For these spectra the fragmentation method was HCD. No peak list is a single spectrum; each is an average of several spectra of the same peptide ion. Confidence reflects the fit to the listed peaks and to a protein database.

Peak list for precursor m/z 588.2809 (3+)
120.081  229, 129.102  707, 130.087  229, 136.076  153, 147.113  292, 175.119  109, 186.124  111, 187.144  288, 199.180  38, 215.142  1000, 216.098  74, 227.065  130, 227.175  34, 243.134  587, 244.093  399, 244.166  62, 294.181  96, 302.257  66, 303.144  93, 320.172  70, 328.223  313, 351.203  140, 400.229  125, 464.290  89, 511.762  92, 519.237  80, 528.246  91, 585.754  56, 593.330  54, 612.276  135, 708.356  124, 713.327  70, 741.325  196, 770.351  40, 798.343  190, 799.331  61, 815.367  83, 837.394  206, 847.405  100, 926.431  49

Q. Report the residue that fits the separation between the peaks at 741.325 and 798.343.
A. Delta = 57.018; match: glycine (G) (residue mass 57.021).

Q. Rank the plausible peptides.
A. YRYEEGKEDELGFK
Chance of being right: 0.99

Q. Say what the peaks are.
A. 129.102 = y1-18; 147.113 = y1; 130.087 = y1-17; 120.081 = imm F; 837.394 = y7; 741.325 = b5; 798.343 = b6; 136.076 = imm Y; 351.203 = y3; 612.276 = b4; 708.356 = y6; 294.181 = y2; 303.144 = b2-17; 511.762 = y9^2; 528.246 = b8^2; 464.290 = y4; 519.237 = b8-18^2; 320.172 = b2; 713.327 = y12-18^2; 585.754 = b9^2; 593.330 = y5; 926.431 = b7; 770.351 = a6

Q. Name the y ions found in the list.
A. y1, y2, y3, y4, y5, y6, y7 and y9.

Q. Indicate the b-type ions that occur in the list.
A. b2, b4, b5, b6, b7, b8 and b9.